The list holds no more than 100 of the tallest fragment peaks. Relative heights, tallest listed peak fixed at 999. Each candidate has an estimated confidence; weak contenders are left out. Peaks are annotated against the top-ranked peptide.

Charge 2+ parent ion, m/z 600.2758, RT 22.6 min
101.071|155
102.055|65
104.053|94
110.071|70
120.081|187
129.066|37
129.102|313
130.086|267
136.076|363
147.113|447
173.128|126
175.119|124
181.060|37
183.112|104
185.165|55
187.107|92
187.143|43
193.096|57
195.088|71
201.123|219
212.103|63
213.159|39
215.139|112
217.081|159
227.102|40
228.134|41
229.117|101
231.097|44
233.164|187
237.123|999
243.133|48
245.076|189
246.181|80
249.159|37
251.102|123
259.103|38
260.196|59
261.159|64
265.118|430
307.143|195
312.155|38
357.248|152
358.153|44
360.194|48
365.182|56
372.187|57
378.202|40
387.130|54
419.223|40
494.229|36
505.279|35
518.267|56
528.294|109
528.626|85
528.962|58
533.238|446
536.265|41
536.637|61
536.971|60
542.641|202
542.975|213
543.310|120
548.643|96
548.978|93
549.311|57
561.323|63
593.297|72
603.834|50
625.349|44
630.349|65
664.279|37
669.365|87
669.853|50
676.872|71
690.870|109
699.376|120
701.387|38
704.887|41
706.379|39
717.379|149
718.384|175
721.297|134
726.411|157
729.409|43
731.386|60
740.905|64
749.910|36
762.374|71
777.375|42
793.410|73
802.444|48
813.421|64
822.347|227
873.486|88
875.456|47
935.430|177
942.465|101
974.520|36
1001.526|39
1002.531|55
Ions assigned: 147.11 y_1 | 307.14 y_2 | 533.24 y_4 | 664.28 y_5 | 721.30 y_6 | 822.35 y_7 | 935.43 y_8 | 265.12 b_2 | 378.20 b_3 | 536.27 b_5 | 129.10 y_1-H2O | 130.09 y_1-NH3 | 360.19 b_3-H2O | 237.12 a_2 | 387.13 PEC[+57.0215] internal | 102.06 imm E | 104.05 imm M | 136.08 imm Y
Proposed sequence: TYLTGMPEC[+57.0215]K
Probability correct: 99%
Formula: C51H82N12O17S2; Theoretical neutral mass: 1198.5362 Da; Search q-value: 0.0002; Measured neutral mass: 1198.537 Da

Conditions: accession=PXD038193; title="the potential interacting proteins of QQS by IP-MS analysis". The biological source of the sample is Arabidopsis thaliana. Sample details: material: anthers; time: flower stage 12-15; genotype: wild type; extract: anti-FLAG immunoprecipitation. Proteolytic enzyme: trypsin. How were the spectra acquired? On LTQ, using HCD.